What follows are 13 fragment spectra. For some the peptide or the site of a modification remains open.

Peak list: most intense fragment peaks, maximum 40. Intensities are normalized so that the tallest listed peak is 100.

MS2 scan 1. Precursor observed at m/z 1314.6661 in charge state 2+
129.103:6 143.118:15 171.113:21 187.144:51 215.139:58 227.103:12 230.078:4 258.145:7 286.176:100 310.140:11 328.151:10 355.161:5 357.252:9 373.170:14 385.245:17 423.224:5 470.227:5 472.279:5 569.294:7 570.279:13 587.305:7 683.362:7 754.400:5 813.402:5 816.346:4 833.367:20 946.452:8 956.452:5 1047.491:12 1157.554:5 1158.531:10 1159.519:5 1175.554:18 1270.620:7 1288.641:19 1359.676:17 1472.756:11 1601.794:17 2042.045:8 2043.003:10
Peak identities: 143.118 -> internal-AV-CO | 171.113 -> internal-AV | 187.144 -> a2 | 215.139 -> b2 | 227.103 -> internal-PE | 230.078 -> internal-ND | 258.145 -> internal-AVS | 286.176 -> b3 | 310.140 -> internal-PET-H2O | 328.151 -> internal-PET | 357.252 -> a4 | 373.170 -> internal-AVSD | 385.245 -> b4 | 472.279 -> b5 | 569.294 -> b6-H2O | 570.279 -> internal-PETIE | 587.305 -> b6 | 683.362 -> internal-PETIEL | 813.402 -> b8 | 816.346 -> y7-NH3 | 833.367 -> y7 | 946.452 -> y8 | 1047.491 -> y9 | 1157.554 -> y10-H2O | 1158.531 -> y10-NH3 | 1175.554 -> y10 | 1270.620 -> y11-H2O | 1288.641 -> y11 | 1359.676 -> y12 | 1472.756 -> y13 | 1601.794 -> y14 | 2042.045 -> y18
Proposed sequence: TIAVSDPETIELAIQTLKE[Methyl]ENDNA (prob. 35%) / TIAVSDPETIELAIQTLKEE[Methyl]NDNA (prob. 35%) / TIAVSDPETIELAIQTLKEEND[Methyl]NA (prob. 20%) / something unlisted (prob. 10%)
The doubt is over which residue is modified.

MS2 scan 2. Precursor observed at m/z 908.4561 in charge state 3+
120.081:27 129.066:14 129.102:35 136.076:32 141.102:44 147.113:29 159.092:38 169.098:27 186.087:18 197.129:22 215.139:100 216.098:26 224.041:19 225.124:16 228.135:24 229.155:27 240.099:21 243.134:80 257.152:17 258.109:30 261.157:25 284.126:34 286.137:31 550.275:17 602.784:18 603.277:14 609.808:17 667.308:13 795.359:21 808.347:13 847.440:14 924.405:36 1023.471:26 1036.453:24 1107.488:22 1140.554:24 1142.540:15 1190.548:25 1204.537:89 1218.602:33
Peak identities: none
Proposed sequence: no peptide assigned

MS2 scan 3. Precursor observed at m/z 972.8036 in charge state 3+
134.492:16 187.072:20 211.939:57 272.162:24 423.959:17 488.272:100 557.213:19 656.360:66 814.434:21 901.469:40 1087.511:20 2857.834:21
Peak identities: 187.072 -> internal-GE | 272.162 -> y2-H2O | 488.272 -> y4 | 557.213 -> b6-H2O | 656.360 -> y6 | 814.434 -> y8 | 901.469 -> y9 | 1087.511 -> y11
Proposed sequence: DSGDTVQVGEIIGTISEGAGESSAPAPTE[Methyl]K (prob. 40%) / something unlisted (prob. 60%)

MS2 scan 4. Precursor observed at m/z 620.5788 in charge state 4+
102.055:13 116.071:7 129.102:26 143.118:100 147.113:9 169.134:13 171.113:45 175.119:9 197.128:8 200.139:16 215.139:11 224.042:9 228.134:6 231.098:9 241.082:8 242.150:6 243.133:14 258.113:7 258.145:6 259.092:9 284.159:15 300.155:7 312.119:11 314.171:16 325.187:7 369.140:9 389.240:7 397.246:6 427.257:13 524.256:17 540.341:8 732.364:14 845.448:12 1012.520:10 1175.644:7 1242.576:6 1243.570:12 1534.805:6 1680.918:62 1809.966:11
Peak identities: 102.055 -> immonium E | 129.102 -> y1-H2O | 143.118 -> a2 | 147.113 -> y1 | 169.134 -> internal-PV-CO | 171.113 -> b2 | 197.128 -> internal-PV | 215.139 -> internal-IE-CO | 231.098 -> internal-EE-CO | 241.082 -> internal-EE-H2O | 242.150 -> internal-AGI | 243.133 -> internal-IE | 258.145 -> y2-H2O | 259.092 -> internal-EE | 300.155 -> b3 | 325.187 -> y8+++ | 389.240 -> y3 | 1680.918 -> y14 | 1809.966 -> y15
Proposed sequence: AVEEAGIEPVDRPE[Methyl]IDVEKIEK (prob. 10%) / AVEEAGIEPVDRPEIDVE[Methyl]KIEK (prob. 10%) / AVEEAGIEPVDR[Methyl]PEIDVEKIEK (prob. 5%) / something unlisted (prob. 75%)
The doubt is over which residue is modified.

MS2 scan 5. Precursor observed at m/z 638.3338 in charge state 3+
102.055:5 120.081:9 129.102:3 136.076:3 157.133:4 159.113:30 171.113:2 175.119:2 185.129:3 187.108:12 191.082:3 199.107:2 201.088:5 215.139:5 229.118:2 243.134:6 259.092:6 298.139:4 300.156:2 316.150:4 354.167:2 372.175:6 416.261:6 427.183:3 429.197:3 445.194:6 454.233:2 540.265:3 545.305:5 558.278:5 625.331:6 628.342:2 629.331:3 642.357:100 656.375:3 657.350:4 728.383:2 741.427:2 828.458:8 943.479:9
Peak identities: none
Proposed sequence: no confident match

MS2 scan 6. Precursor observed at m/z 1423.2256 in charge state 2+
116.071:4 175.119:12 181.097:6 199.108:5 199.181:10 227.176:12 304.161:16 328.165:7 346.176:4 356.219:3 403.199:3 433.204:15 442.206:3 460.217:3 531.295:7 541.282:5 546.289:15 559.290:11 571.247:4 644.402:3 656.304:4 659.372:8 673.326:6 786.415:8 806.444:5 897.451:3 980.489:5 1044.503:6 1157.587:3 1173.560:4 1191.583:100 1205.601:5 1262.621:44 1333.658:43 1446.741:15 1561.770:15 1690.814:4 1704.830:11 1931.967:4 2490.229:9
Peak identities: 175.119 -> y1 | 181.097 -> internal-PT-H2O | 199.108 -> internal-PT | 199.181 -> a2 | 227.176 -> b2 | 304.161 -> y2 | 328.165 -> internal-PTF-H2O | 346.176 -> internal-PTF | 356.219 -> b3 | 403.199 -> internal-PTFG | 433.204 -> y3 | 460.217 -> internal-PTFGG | 546.289 -> y4 | 559.290 -> internal-PTFGGV | 659.372 -> y5 | 806.444 -> y6 | 980.489 -> y7 | 1191.583 -> y9 | 1262.621 -> y10 | 1333.658 -> y11 | 1446.741 -> y12 | 1561.770 -> y13 | 1704.830 -> y14 | 1931.967 -> y16 | 2490.229 -> y22
Proposed sequence: LLEPTFGGVNLE[+14.0157]DIAAPNC[+71.0371]FIIEER (prob. 40%) / something unlisted (prob. 60%)

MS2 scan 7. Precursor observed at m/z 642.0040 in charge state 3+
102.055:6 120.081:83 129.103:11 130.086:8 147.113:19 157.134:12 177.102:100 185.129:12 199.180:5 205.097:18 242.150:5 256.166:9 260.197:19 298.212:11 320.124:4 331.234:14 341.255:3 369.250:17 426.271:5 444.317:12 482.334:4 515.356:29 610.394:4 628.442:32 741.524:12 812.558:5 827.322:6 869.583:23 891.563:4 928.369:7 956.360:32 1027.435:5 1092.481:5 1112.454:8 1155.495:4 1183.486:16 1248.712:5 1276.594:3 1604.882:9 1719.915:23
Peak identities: 102.055 -> immonium E | 120.081 -> immonium F | 129.103 -> y1-H2O | 130.086 -> y1-NH3 | 147.113 -> y1 | 157.134 -> internal-AL-CO | 177.102 -> a2 | 185.129 -> internal-AL | 205.097 -> b2 | 242.150 -> internal-GAI | 256.166 -> internal-ALA | 260.197 -> y2 | 298.212 -> internal-AII | 320.124 -> b3 | 331.234 -> y3 | 369.250 -> internal-AIIA | 444.317 -> y4 | 515.356 -> y5 | 628.442 -> y6 | 741.524 -> y7 | 812.558 -> y8 | 869.583 -> y9 | 928.369 -> a9 | 956.360 -> b9 | 1112.454 -> b11 | 1155.495 -> a12 | 1183.486 -> b12 | 1248.712 -> y12 | 1604.882 -> y16 | 1719.915 -> y17
Proposed sequence: GFDGDALEEVGAIIALALK plus a sodium ion in place of a proton (+21.982 Da), site not determined (prob. 90%)

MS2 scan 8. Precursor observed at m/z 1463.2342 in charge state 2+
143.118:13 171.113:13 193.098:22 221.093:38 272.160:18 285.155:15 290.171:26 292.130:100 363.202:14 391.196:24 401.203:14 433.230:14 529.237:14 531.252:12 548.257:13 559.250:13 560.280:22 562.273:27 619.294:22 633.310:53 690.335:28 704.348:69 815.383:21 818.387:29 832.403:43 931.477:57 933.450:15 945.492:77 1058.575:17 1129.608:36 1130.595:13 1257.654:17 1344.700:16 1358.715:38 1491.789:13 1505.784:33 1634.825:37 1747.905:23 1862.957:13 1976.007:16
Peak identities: 143.118 -> internal-AV-CO | 171.113 -> internal-AV | 193.098 -> a2 | 221.093 -> b2 | 272.160 -> y2-H2O | 285.155 -> internal-VGQ | 290.171 -> y2 | 292.130 -> b3 | 363.202 -> a4 | 391.196 -> b4 | 433.230 -> y3 | 559.250 -> b6-NH3 | 562.273 -> y4 | 633.310 -> y5 | 704.348 -> y6 | 815.383 -> y7-NH3 | 832.403 -> y7 | 931.477 -> y16++ | 933.450 -> b9-NH3 | 945.492 -> y8 | 1058.575 -> y9 | 1129.608 -> y10 | 1257.654 -> y11 | 1344.700 -> y24-NH3++ | 1358.715 -> y12 | 1505.784 -> y13 | 1634.825 -> y14 | 1747.905 -> y15 | 1976.007 -> y17
Proposed sequence: GYAVGQFNLNNLEFTQAILQAAEE[Methyl]E[Methyl]K (prob. 75%) / GYAVGQFNLNNLEFTQAILQAAE[Methyl]EE[Methyl]K (prob. 15%) / something unlisted (prob. 10%)
The doubt is over which residue is modified.

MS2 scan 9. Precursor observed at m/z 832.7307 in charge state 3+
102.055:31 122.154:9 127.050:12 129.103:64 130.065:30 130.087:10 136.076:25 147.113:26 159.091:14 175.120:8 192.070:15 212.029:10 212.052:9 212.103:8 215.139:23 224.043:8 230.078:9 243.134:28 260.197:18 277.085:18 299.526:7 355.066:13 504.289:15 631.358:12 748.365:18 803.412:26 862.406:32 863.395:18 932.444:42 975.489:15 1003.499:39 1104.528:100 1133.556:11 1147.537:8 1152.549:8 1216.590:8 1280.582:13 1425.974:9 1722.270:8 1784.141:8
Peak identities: 102.055 -> immonium E | 129.103 -> y1-H2O | 130.087 -> y1-NH3 | 136.076 -> immonium Y | 147.113 -> y1 | 215.139 -> internal-IE-CO | 230.078 -> internal-N[Deamidated]N | 243.134 -> internal-IE | 260.197 -> y2 | 277.085 -> internal-EM[Oxidation] | 504.289 -> b4 | 631.358 -> y5 | 748.365 -> b6 | 803.412 -> y7 | 862.406 -> b7 | 932.444 -> y8 | 975.489 -> b8 | 1003.499 -> y9 | 1104.528 -> b9
Proposed sequence: RYLAEN[Deamidated]NIEIEM[Oxidation]AEGDEELLK (prob. 95%)

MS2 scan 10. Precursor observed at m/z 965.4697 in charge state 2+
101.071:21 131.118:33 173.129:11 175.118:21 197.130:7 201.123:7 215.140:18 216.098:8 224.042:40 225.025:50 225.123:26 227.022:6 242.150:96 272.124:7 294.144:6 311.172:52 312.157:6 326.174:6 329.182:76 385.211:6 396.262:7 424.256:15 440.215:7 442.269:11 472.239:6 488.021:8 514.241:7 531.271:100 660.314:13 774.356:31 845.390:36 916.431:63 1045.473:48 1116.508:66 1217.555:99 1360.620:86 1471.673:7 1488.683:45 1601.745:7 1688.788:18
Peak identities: 101.071 -> immonium Q | 173.129 -> internal-SL-CO | 175.118 -> y1 | 201.123 -> internal-SL | 216.098 -> internal-QS | 225.123 -> b2-NH3 | 242.150 -> b2 | 272.124 -> internal-QE[Methyl] | 311.172 -> b3-H2O | 312.157 -> b3-NH3 | 329.182 -> b3 | 385.211 -> internal-LQE[Methyl] | 424.256 -> b4-H2O | 442.269 -> b4 | 472.239 -> internal-SLQE[Methyl] | 514.241 -> y4-NH3 | 531.271 -> y4 | 660.314 -> y5 | 774.356 -> y6 | 845.390 -> y7 | 916.431 -> y8 | 1045.473 -> y9 | 1116.508 -> y10 | 1217.555 -> y11 | 1360.620 -> y12 | 1488.683 -> y13 | 1601.745 -> y14 | 1688.788 -> y15
Proposed sequence: LQSLQE[Methyl]TAEAANEPMQR (prob. 90%)

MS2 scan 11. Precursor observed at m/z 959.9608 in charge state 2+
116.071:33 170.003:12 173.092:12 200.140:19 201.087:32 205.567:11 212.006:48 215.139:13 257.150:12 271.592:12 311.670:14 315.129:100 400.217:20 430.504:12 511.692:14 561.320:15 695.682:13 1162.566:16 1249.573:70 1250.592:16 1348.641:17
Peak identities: none
Proposed sequence: unidentified

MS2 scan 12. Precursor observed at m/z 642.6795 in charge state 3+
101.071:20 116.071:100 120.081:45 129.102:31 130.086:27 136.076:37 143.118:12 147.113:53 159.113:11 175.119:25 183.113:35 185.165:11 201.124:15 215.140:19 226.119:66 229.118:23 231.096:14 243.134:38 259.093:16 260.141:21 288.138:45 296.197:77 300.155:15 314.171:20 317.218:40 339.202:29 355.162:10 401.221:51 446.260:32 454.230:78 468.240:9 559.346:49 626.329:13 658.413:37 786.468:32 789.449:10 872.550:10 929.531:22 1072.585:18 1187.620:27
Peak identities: 101.071 -> immonium Q | 129.102 -> y1-H2O | 130.086 -> y1-NH3 | 147.113 -> y1 | 159.113 -> y3++ | 260.141 -> a2 | 288.138 -> b2 | 300.155 -> internal-LEG | 317.218 -> y3 | 339.202 -> internal-IPQ | 401.221 -> b3 | 446.260 -> y4 | 454.230 -> internal-PQID | 559.346 -> y5 | 626.329 -> b5 | 658.413 -> y6 | 786.468 -> y7 | 929.531 -> y8 | 1072.585 -> y9 | 1187.620 -> y10
Proposed sequence: LC[+71.0371]IPQIDE[+14.0157]E[+14.0157]QVLEGLK (prob. 35%) / something unlisted (prob. 65%)

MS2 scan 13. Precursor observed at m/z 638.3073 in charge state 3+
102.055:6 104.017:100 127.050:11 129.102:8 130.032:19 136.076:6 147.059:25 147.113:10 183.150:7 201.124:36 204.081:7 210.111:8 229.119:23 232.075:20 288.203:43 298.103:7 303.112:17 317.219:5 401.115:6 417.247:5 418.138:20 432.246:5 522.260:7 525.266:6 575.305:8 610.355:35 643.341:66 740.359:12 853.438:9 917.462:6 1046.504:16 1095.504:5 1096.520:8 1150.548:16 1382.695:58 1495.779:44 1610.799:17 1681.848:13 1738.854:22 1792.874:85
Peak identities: 102.055 -> immonium E | 147.059 -> a1 | 201.124 -> internal-DI-CO | 204.081 -> a2 | 229.119 -> internal-DI | 232.075 -> b2 | 303.112 -> b3 | 417.247 -> y3 | 418.138 -> b4 | 522.260 -> y8++ | 643.341 -> y5 | 740.359 -> y6-H2O | 1382.695 -> y11 | 1495.779 -> y12 | 1610.799 -> y13 | 1681.848 -> y14 | 1738.854 -> y15
Proposed sequence: C[+71.0371]GADIPIEERDPEE[+14.0157]VR (prob. 20%) / C[+71.0371]GADIPIEERDPEEVR[+14.0157] (prob. 20%) / something unlisted (prob. 60%)
The doubt is over which residue is modified.

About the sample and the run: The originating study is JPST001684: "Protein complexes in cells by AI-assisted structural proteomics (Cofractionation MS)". Taxon: Bacillus subtilis subsp. subtilis str. 168. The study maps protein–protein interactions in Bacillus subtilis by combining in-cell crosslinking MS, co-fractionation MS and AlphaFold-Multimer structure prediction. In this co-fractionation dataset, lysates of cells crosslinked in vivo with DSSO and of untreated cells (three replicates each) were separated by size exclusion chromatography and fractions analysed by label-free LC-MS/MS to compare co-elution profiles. Protease for the digest: trypsin. The mass spectrometer was Q Exactive.